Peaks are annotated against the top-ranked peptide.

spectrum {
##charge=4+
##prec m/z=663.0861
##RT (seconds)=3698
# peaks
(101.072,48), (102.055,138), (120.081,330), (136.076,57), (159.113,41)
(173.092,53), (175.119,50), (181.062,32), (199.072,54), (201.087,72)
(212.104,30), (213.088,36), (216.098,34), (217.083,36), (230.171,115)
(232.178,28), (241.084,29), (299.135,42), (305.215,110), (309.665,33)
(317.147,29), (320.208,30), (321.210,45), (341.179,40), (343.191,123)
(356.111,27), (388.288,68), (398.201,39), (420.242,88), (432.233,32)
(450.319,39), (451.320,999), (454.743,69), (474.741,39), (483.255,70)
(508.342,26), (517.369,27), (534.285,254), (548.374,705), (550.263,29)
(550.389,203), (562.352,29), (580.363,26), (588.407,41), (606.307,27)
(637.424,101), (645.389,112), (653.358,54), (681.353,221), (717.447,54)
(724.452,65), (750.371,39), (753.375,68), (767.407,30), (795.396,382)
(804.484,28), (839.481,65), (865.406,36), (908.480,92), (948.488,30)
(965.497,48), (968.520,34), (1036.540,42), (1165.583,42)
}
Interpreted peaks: 451.32: y1, 550.39: y2, 637.42: y3, 724.45: y4, 839.48: y5, 968.52: y6, 420.24: b1, 534.29: b2, 681.35: b3, 795.40: b4, 908.48: b5, 965.50: b6, 1036.54: b7, 1165.58: b8, 653.36: a3, 767.41: a4, 173.09: TA internal, 199.07: ES-H2O internal, 201.09: AE internal, 216.10: SQ internal, 217.08: ES internal, 299.14: SQT-H2O internal, 317.15: SQT internal, 101.07: imm. Q, 102.06: imm. E, 120.08: imm. F, 305.22: tag ion
Call: (tmtpro)-DNFNLGAESQTAEEDSSVK(tmtpro)
Confidence: secure, 99%
Formula: C99[13C]14H179N25[15N]4O43; Error: +3.4 ppm; Share of listed intensity explained: 61%; Bond coverage: 14 of 18; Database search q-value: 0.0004; From protein: N-lysine methyltransferase (At1g78150, F4IA48); Residues: 212-230; Organism: Arabidopsis thaliana; Measured neutral mass: 2648.315 Da; Residues the ladder does not order: S9-E13

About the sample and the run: The analysed material came from Arabidopsis thaliana. Conditions of this sample: material: seedlings; medium: MS solid medium. Cleaved with trypsin. The peptide ions were fragmented by HCD; the mass spectrometer was Q Exactive HF.